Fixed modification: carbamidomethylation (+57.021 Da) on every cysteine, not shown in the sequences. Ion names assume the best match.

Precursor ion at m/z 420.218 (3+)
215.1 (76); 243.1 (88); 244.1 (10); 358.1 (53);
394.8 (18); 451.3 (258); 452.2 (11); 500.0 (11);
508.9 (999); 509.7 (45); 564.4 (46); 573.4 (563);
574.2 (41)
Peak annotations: 215.1 a2, 243.1 b2, 358.1 b3, 451.3 y7^2, 508.9 y8^2, 564.4 y9-18^2, 573.4 y9^2
Call: IEDIRAEQER, probability 0.90
PTMs: none; Formula: C51H87N17O20; Monoisotopic mass: 1257.6313 Da; Cleavages seen: 3 of 9; Protein's organism: Homo sapiens; Residues the ladder does not order: I4-R10

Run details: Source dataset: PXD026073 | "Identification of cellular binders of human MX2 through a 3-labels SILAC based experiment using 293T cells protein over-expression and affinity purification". Organism: Homo sapiens. Recorded for this sample: strain: 293T; material: cell lysate; extract: streptavidin affinity purification. The protease here was trypsin. Instrument = LTQ Orbitrap Velos. Expect fragment mass errors of up to 0.5 m/z.